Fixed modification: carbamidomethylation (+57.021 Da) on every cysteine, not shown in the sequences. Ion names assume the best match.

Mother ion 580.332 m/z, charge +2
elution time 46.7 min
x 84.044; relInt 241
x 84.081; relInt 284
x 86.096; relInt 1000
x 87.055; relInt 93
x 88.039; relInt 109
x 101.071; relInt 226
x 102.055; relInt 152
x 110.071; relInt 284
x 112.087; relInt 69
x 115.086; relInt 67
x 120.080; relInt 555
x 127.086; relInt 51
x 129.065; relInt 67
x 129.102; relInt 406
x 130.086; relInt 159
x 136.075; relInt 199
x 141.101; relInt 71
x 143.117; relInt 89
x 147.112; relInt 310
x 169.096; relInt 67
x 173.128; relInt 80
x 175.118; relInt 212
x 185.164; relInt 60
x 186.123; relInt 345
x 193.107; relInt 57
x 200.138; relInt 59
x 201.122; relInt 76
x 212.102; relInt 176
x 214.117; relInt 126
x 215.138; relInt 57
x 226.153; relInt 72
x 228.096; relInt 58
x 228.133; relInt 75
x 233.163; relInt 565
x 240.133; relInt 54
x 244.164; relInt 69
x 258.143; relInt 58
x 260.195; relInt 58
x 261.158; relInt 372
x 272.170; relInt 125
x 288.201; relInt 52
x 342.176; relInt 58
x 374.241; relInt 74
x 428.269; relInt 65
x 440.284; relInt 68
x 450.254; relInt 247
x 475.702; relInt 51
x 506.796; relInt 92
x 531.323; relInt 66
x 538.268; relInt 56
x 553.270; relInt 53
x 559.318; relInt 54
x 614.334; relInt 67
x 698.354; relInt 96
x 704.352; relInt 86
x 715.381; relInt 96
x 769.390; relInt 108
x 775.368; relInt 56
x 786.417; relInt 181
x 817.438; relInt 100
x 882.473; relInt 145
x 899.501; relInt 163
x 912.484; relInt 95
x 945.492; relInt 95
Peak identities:
imm E-H2O: 84.04
imm L/I: 86.10
imm E: 102.06
imm R-NH3: 112.09
imm F: 120.08
y1: 175.12
a2: 233.16
b2: 261.16
y2: 272.17
b3: 374.24
y3: 428.27
y8 2+: 450.25
y9 2+: 506.80
y5: 614.33
y6-NH3: 698.35
y6: 715.38
y7-NH3: 769.39
y7: 786.42
y8-NH3: 882.47
y8: 899.50
ID: FILATGERPR
Confidence: confident, 99%
Mods: none; Formula: C52H86N16O14; Calculated mass: 1158.6509 Da; Cleavages seen: 8 of 9; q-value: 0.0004; Protein match: thioredoxin-disulfide reductase (NADPH) (TXNRD3, A0A671UZH0); Protein positions: 273-282; Taxon: Sparus aurata; Residues the ladder does not order: G6-E7

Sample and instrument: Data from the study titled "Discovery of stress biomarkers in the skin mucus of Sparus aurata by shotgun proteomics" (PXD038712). The sample was prepared from Sparus aurata. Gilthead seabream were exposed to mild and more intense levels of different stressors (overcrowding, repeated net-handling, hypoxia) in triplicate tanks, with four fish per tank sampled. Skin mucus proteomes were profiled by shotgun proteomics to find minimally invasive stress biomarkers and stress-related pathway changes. Conditions of this sample: material: skin mucus; treatment: hypoxia. The proteins were cleaved with trypsin. The mass spectrometer was Q Exactive.